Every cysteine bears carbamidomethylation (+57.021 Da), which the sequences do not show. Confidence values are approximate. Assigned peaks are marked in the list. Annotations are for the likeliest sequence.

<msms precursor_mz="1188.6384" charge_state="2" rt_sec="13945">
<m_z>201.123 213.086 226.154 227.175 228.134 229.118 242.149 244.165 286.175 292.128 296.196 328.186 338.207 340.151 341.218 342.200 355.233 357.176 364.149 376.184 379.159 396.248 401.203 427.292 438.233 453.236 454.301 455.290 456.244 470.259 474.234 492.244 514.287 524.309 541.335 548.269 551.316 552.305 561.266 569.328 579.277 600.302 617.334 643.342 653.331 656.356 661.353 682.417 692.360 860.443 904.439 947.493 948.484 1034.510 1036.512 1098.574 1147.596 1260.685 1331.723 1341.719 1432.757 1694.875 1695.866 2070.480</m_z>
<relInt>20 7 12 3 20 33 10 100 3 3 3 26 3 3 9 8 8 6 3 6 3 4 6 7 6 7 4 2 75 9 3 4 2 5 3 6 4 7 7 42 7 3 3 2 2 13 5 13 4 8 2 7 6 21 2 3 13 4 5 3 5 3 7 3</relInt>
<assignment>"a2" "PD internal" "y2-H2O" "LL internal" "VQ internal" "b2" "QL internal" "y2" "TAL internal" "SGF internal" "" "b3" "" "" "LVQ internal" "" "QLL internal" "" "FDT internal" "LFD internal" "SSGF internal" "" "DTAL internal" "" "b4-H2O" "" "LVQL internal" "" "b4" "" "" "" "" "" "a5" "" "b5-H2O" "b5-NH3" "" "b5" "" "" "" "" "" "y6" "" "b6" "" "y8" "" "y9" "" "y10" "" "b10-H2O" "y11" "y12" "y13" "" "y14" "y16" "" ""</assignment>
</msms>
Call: DLVQLLFDTALLSSGFSLPDPK
How sure: very likely, 95%
Competing matches: none
Modifications: none
Chemical formula: C110H174N24O34
Calculated mass: 2375.2624 Da
Precursor mass error: -0.1 ppm
Share of listed intensity explained: 79%
Bond coverage: 14 of 21
Measured neutral mass: 2375.262 Da

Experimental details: Material from Schistosoma mansoni was analysed. Experimental condition: material: male posterior third (back end); time: adult, 45 days after mouse infection; sex: male. The digesting enzyme was trypsin.